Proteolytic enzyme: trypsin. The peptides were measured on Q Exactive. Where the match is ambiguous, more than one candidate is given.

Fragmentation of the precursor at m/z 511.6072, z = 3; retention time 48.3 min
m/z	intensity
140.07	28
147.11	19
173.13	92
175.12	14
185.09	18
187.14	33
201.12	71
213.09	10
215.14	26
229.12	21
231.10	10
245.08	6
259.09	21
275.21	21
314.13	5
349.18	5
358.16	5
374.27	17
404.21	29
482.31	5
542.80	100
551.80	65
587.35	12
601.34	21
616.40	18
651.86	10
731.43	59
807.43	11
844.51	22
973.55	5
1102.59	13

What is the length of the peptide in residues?
Length: 13 residues.

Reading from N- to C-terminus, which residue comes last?
Lysine, i.e. K.

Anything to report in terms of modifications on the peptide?
Yes, the peptide carries deamidation on N8.

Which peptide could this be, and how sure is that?
ETTVEEIN[Deamidated]EIVKK (prob. 99%)

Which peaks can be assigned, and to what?
y(1) = 147.11; internal TV-CO = 173.13; internal TV = 201.12; b(2)-H2O = 213.09; internal VE = 229.12; b(2) = 231.10; internal N[Deamidated]E = 245.08; internal EE = 259.09; y(2) = 275.21; b(3)-H2O = 314.13; internal VEE = 358.16; y(3) = 374.27; y(9)-H2O^2+ = 542.80; y(9)^2+ = 551.80; y(10)^2+ = 601.34; y(5) = 616.40; y(11)^2+ = 651.86; y(6) = 731.43; y(7) = 844.51; y(8) = 973.55; y(9) = 1102.59

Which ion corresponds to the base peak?
m/z 542.80 = y(9)-H2O^2+; the last 9 residues (EEINEIVKK), charge 2+ after loss of water.